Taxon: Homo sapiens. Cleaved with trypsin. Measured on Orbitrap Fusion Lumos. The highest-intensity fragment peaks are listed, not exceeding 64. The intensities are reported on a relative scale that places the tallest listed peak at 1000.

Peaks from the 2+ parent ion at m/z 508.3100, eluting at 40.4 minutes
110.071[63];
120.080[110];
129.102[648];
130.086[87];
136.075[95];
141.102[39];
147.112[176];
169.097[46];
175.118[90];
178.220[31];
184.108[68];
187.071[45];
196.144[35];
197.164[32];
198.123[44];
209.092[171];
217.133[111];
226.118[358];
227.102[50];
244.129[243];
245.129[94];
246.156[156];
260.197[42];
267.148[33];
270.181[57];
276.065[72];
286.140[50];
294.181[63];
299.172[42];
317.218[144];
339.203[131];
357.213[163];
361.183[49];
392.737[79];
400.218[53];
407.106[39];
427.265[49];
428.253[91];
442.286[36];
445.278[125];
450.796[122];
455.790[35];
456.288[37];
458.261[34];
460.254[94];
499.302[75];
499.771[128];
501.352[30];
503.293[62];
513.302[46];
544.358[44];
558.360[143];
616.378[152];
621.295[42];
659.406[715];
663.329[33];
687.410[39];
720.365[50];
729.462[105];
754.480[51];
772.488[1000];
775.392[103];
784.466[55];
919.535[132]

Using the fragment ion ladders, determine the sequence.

The precursor at m/z 508.3100, charge 2+, has a neutral mass of 1014.605 Da.

y series | from C-terminus | start H2O + H+ (19.018):
y1 147.112: +128.094 = K
y2 260.197: +113.085 = L/I
y3 317.218: +57.021 = G
y4 445.278: +128.060 = Q
y5 558.360: +113.082 = L/I
y6 659.406: +101.046 = T
y7 772.488: +113.082 = L/I
From the last y ion to the whole peptide (MH+): 243.12 = a gap, perhaps D + K, or R + S

Take a proton (1.007) as the start and read the b series from the N-terminus:
b2 244.129: +243.122 = a gap, perhaps D + K, or R + S
b3 357.213: +113.084 = L/I
b4 458.261: +101.048 = T

Combined: [243.122]LTLQGLK. These steps give only the mass of each gap. Each L may be isoleucine.

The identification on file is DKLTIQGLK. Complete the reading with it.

243.122 = DK (calculated 243.122)
Peptide mass: 1014.607 Da (calculated).

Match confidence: 0.99
Assignments: 147.112 is y1, 260.197 is y2, 317.218 is y3, 445.278 is y4, 558.360 is y5, 659.406 is y6, 772.488 is y7, 450.796 is y8^2, 244.129 is b2, 357.213 is b3, 458.261 is b4, 129.102 is y1-H2O, 130.086 is y1-NH3, 427.265 is y4-H2O, 428.253 is y4-NH3, 754.480 is y7-H2O, 442.286 is y8-NH3^2, 226.118 is b2-H2O, 227.102 is b2-NH3, 339.203 is b3-H2O, 499.302 is precursor-H2O^2, 299.172 is int IQG, 400.218 is int TIQG